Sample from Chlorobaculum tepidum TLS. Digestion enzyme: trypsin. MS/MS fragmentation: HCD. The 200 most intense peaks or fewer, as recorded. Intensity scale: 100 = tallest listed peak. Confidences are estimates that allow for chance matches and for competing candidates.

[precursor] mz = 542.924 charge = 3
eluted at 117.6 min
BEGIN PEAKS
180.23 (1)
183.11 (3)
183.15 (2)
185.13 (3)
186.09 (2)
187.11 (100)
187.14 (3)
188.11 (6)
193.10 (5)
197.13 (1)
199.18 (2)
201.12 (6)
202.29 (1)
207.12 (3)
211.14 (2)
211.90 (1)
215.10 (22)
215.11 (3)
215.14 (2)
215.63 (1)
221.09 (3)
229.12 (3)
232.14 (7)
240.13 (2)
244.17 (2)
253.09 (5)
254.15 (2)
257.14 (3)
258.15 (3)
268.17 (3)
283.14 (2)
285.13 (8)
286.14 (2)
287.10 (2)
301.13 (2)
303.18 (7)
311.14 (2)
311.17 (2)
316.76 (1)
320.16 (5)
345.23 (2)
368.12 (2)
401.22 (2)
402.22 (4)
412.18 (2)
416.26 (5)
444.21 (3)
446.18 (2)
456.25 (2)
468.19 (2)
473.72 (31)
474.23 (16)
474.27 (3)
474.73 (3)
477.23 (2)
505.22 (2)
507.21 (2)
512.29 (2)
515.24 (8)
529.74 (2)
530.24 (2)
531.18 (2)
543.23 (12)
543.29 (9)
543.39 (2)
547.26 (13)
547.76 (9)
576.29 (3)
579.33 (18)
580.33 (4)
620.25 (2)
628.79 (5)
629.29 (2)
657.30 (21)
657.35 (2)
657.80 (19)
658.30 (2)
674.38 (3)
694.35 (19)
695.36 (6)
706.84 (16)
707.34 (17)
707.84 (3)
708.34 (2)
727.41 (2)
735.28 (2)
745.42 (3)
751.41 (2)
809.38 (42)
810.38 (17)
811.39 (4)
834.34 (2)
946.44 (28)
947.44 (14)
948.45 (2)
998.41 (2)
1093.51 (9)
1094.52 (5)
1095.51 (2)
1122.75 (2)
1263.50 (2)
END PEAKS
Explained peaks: 185.13 int LA, 187.11 a2, 188.11 a2 M+1, 193.10 int GY-CO, 215.10 b2, 215.11 y2-NH3, 221.09 int GY, 232.14 y2, 253.09 int HD, 257.14 int FH-CO, 283.14 int YF-CO, 285.13 int FH, 286.14 int FH M+1, 303.18 y3, 311.14 int YF, 320.16 int VGY, 368.12 int HDD, 416.26 y4, 473.72 y8 2+, 474.23 y8 2+ M+1, 474.73 y8 2+ M+2, 505.22 int GYFH, 507.21 int DDYL, 531.18 int HDDY, 547.26 y9 2+, 547.76 y9 2+ M+1, 579.33 y5, 580.33 y5 M+1, 628.79 y10 2+, 629.29 y10 2+ M+1, 657.30 y11 2+, 657.80 y11 2+ M+1, 658.30 y11 2+ M+2, 694.35 y6, 695.36 y6 M+1, 706.84 y12 2+, 707.34 y12 2+ M+1, 707.84 y12 2+ M+2, 708.34 y12 2+ M+3, 809.38 y7, 810.38 y7 M+1, 811.39 y7 M+2, 946.44 y8, 947.44 y8 M+1, 948.45 y8 M+2, 1093.51 y9, 1094.52 y9 M+1, 1095.51 y9 M+2
Top hit: DVVGYFHDDYLAGR
Probability correct: 0.99
Mods: none
Intensity explained: 79%
Backbone bonds with an ion: 11 of 13
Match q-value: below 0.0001
Protein match: tRNA-specific 2-thiouridylase MnmA (mnmA, Q8KBD3)
Order not shown by the fragments: D1-V2, G13-R14